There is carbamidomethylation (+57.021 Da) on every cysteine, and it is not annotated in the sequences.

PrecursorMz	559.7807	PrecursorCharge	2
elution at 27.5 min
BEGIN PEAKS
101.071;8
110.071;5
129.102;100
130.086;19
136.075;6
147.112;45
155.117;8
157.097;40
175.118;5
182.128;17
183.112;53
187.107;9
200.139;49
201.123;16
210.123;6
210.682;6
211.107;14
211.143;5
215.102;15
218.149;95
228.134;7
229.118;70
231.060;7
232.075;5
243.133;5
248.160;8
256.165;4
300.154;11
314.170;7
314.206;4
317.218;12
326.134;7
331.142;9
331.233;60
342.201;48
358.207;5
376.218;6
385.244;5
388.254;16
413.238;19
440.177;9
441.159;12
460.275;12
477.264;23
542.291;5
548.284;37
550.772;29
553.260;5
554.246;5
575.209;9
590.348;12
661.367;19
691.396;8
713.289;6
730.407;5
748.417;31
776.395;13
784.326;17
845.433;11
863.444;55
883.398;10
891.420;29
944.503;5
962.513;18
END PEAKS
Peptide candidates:
- QVDDICAVAK (confidence 99%)
Elemental formula: C46H79N13O17S; Bond coverage: 8 of 9; Protein: alcohol dehydrogenase (NADP(+)) (LOC116290956, A0A6P8HG52); Protein positions: 162-171; Neutral mass: 1117.547 Da
Fragment ions: {"147.112": "y1", "218.149": "y2", "317.218": "y3", "388.254": "y4", "548.284": "y5", "661.367": "y6", "776.395": "y7", "891.420": "y8", "228.134": "b2", "129.102": "y1-H2O", "130.086": "y1-NH3", "201.123": "y2-NH3", "210.123": "b2-H2O", "211.107": "b2-NH3", "326.134": "b3-NH3", "440.177": "b4-H2O", "441.159": "b4-NH3", "553.260": "b5-H2O", "554.246": "b5-NH3", "713.289": "b6-H2O", "784.326": "b7-H2O", "883.398": "b8-H2O", "101.071": "a1", "200.139": "a2", "550.772": "parent-H2O++", "331.142": "CAV internal"}

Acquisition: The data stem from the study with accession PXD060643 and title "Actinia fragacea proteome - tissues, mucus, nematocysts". Sample source (organism): Actinia fragacea. Sample details: material: nematocysts; extract: SDT buffer protein extract, trypsin digest. The proteins underwent trypsin digestion. Recorded on Q Exactive HF.